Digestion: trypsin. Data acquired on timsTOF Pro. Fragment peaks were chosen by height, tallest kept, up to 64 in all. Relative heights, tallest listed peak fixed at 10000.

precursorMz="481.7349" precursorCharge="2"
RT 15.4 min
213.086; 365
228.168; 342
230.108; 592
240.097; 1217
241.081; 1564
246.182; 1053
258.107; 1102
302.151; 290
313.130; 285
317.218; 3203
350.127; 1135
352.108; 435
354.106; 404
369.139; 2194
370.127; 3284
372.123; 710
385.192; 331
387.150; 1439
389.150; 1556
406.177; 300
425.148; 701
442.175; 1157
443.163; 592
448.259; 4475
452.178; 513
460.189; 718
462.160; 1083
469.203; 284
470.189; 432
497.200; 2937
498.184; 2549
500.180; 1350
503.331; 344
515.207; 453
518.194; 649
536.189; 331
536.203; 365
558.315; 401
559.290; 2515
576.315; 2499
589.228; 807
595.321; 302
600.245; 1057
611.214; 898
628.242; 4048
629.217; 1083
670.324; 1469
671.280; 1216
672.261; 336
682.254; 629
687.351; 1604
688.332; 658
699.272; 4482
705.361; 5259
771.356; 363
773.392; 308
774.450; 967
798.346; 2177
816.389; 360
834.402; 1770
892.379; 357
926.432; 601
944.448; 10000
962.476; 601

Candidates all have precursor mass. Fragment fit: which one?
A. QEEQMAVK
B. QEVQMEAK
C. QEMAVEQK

Answer: A

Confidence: 0.99
Marked peaks: 246.182 is y2, 317.218 is y3, 448.259 is y4, 576.315 is y5, 705.361 is y6, 834.402 is y7, 258.107 is b2, 387.150 is b3, 515.207 is b4, 228.168 is y2-H2O, 559.290 is y5-NH3, 687.351 is y6-H2O, 688.332 is y6-NH3, 816.389 is y7-H2O, 240.097 is b2-H2O, 241.081 is b2-NH3, 369.139 is b3-H2O, 370.127 is b3-NH3, 497.200 is b4-H2O, 498.184 is b4-NH3, 628.242 is b5-H2O, 629.217 is b5-NH3, 699.272 is b6-H2O, 798.346 is b7-H2O, 302.151 is int(MAV), 389.150 is int(EQM), 518.194 is int(EEQM)